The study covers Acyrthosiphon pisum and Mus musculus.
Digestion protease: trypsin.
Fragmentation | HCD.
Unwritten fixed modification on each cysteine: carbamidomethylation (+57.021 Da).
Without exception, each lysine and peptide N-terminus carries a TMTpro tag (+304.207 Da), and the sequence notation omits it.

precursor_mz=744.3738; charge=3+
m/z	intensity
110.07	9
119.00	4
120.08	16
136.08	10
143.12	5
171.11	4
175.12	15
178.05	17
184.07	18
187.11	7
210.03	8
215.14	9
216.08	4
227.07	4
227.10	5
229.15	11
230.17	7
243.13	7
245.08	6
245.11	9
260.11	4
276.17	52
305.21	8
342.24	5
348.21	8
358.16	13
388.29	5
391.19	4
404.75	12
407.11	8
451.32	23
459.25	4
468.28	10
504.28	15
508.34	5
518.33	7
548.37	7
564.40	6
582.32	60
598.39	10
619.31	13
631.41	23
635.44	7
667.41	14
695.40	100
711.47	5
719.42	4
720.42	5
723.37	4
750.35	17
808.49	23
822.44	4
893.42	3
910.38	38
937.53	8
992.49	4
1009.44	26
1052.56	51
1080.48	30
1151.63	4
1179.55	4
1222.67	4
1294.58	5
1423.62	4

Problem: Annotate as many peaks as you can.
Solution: {"y1": 175.12, "y2": 276.17, "y3": 391.19, "y4": 504.28, "y5": 619.31, "y6": 750.35, "y7": 910.38, "y8": 1009.44, "y9": 1080.48, "y10": 1179.55, "y11": 1294.58, "y12": 1423.62, "b1": 468.28, "b2": 582.32, "b3": 695.40, "b4": 808.49, "b5": 937.53, "b6": 1052.56, "b7": 1151.63, "b8": 1222.67, "a3": 667.41, "internal VA-CO": 143.12, "internal VA": 171.11, "internal LE-CO": 215.14, "internal ED-H2O": 227.07, "internal LE": 243.13, "internal ED": 245.08, "internal VC": 260.11, "internal LED": 358.16, "internal CMD": 407.11, "imm(Y)": 136.08, "intact tag": 305.21}

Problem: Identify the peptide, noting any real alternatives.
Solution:
1. YNILEDVAVCMDLDTR: 0.99

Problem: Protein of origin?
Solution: Nitric oxide synthase 3 (Nos3, P70313, Mus musculus), residues 372 to 387.

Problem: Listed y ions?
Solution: y1, y2, y3, y4, y5, y6, y7, y8, y9, y10, y11 and y12.

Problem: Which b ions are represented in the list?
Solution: b1, b2, b3, b4, b5, b6, b7 and b8.